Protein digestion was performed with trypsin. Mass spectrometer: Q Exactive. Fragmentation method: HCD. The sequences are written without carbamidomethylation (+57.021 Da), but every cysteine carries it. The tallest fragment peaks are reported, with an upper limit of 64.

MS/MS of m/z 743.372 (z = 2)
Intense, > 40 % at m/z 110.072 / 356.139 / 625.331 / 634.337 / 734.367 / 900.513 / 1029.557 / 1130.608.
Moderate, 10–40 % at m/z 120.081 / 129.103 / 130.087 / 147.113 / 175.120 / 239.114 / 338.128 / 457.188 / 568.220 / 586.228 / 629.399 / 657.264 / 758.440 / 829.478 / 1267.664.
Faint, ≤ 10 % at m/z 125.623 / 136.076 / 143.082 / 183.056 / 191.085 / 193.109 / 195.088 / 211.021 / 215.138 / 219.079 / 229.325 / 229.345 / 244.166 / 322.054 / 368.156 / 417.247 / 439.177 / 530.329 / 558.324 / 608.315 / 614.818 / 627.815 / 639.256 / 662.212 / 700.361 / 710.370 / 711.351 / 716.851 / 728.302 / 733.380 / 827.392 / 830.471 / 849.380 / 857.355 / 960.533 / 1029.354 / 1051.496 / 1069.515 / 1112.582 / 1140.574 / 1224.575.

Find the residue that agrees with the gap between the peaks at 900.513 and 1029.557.
Gap of 129.044 observed, consistent with residue mass 129.043 for glutamate (E).

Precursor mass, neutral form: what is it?
It comes to 1484.729 Da, via (m/z − 1.00728) × 2.

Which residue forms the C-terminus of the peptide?
That is arginine (R).

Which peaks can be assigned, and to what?
110.07 → imm(H)
143.08 → internal AA
175.12 → y1
191.09 → a2
219.08 → b2
239.11 → internal HT
338.13 → b3-H2O
356.14 → b3
368.16 → internal HTE
417.25 → y3
439.18 → b4-H2O
457.19 → b4
530.33 → y4
568.22 → b5-H2O
586.23 → b5
625.33 → y11-H2O^2
629.40 → y5
634.34 → y11^2
639.26 → b6-H2O
657.26 → b6
728.30 → b7
734.37 → prec-H2O^2
758.44 → y6
829.48 → y7
857.36 → b8
900.51 → y8
1029.56 → y9
1051.50 → b10-H2O
1112.58 → y10-H2O
1130.61 → y10
1267.66 → y11

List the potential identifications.
SMHTEAAEVLLER
Probability: 0.99
Next best: n/a